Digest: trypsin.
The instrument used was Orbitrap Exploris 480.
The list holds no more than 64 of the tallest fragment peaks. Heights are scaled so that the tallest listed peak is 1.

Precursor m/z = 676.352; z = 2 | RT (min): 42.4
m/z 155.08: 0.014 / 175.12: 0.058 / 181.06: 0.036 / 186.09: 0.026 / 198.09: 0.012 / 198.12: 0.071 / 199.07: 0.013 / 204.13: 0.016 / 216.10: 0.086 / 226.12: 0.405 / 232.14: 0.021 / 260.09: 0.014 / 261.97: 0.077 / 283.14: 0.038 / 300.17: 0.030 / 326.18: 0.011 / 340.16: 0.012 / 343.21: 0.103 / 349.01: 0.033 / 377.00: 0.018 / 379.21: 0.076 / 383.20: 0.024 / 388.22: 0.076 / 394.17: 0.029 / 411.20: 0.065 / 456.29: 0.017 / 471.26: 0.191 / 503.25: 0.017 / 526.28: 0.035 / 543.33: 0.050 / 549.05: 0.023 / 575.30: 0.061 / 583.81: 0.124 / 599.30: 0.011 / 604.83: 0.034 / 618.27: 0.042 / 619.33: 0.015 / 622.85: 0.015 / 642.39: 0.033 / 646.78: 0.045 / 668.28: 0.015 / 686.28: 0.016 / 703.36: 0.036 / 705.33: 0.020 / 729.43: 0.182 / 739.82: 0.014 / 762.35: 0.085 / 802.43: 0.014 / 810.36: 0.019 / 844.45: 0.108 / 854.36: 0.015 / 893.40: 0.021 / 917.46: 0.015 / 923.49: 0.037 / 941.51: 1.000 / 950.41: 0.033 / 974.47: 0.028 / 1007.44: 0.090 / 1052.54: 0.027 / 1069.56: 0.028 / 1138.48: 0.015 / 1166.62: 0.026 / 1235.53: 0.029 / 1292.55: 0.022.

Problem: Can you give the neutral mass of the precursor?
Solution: The expression (m/z − 1.00728) × 2 evaluates to 1350.689 Da.

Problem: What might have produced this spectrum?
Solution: GGAPQPDSVSIPAR (confident)

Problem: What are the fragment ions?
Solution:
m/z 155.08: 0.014 none / 175.12: 0.058 y1 / 181.06: 0.036 none / 186.09: 0.026 b3 / 198.09: 0.012 none / 198.12: 0.071 PQ-CO internal / 199.07: 0.013 none / 204.13: 0.016 none / 216.10: 0.086 none / 226.12: 0.405 PQ internal / 232.14: 0.021 none / 260.09: 0.014 none / 261.97: 0.077 none / 283.14: 0.038 b4 / 300.17: 0.030 none / 326.18: 0.011 y3-NH3 / 340.16: 0.012 none / 343.21: 0.103 y3 / 349.01: 0.033 none / 377.00: 0.018 none / 379.21: 0.076 none / 383.20: 0.024 a5 / 388.22: 0.076 none / 394.17: 0.029 b5-NH3 / 411.20: 0.065 b5 / 456.29: 0.017 y4 / 471.26: 0.191 y9 2+ / 503.25: 0.017 none / 526.28: 0.035 y10-H2O 2+ / 543.33: 0.050 y5 / 549.05: 0.023 none / 575.30: 0.061 y11-NH3 2+ / 583.81: 0.124 y11 2+ / 599.30: 0.011 PDSVSI internal / 604.83: 0.034 none / 618.27: 0.042 none / 619.33: 0.015 y12 2+ / 622.85: 0.015 none / 642.39: 0.033 y6 / 646.78: 0.045 none / 668.28: 0.015 none / 686.28: 0.016 none / 703.36: 0.036 none / 705.33: 0.020 none / 729.43: 0.182 y7 / 739.82: 0.014 none / 762.35: 0.085 none / 802.43: 0.014 none / 810.36: 0.019 none / 844.45: 0.108 y8 / 854.36: 0.015 none / 893.40: 0.021 none / 917.46: 0.015 none / 923.49: 0.037 y9-H2O / 941.51: 1.000 y9 / 950.41: 0.033 none / 974.47: 0.028 none / 1007.44: 0.090 none / 1052.54: 0.027 y10-NH3 / 1069.56: 0.028 y10 / 1138.48: 0.015 none / 1166.62: 0.026 y11 / 1235.53: 0.029 none / 1292.55: 0.022 none.